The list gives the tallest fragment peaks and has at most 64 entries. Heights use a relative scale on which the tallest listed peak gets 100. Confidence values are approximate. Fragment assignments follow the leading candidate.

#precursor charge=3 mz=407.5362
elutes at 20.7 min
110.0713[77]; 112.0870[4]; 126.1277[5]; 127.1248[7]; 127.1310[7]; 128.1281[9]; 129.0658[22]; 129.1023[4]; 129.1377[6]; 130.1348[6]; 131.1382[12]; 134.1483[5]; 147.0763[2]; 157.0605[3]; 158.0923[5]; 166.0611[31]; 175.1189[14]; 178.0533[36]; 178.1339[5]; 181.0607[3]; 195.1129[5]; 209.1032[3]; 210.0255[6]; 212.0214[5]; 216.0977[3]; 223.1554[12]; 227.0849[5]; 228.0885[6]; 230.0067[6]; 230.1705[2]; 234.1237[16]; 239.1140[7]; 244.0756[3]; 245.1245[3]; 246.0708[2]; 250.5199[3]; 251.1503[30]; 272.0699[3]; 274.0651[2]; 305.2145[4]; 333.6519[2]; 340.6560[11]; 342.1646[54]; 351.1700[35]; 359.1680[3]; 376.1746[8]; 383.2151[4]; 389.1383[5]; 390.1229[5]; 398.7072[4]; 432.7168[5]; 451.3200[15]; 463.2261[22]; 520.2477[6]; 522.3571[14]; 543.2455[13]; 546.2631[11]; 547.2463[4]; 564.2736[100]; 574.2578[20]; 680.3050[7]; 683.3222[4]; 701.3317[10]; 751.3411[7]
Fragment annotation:
| m/z | ion |
|---|---|
| 175.1189 | y1+ +R |
| 383.2151 | y3+ +HA |
| 543.2455 | y4+ +C[+57.0215] |
| 680.3050 | y5+ +H |
| 340.6560 | y5++ |
| 751.3411 | y6+ +A |
| 376.1746 | y6++ |
| 432.7168 | y7++ +I |
| 158.0923 | y1-NH3+ |
| 216.0977 | a2+ |
| 110.0713 | H immonium |
| 112.0870 | R-NH3 immonium |
Possible identities: {"NELIAHC[+57.0215]HAR": "very likely"}
Mods: carbamidomethylation on C7
Elemental formula: C50H81N19O15S
Explained intensity: 21%
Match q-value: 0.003
Measured neutral mass: 1219.587 Da
Residues the ladder does not order: N1-L3, H8-A9

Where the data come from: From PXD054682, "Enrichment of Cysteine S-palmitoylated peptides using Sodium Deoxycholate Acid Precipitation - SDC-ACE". Species in the dataset: Acyrthosiphon pisum and Mus musculus. Experimental condition: material: tissue membrane protein fraction (pooled TMT mix of six tissues); tmt channels: kidney, heart, brain, liver, brown adipose tissue, white adipose tissue (2 replicates each), tissue mixture; extract: SDC-ACE enriched de-palmitoylated peptides; method: TMTpro labelling, high pH RP fractionation, Orbitrap Exploris 480, HCD; fraction: high pH fraction 01. Proteins were digested with trypsin. Fragmentation by HCD.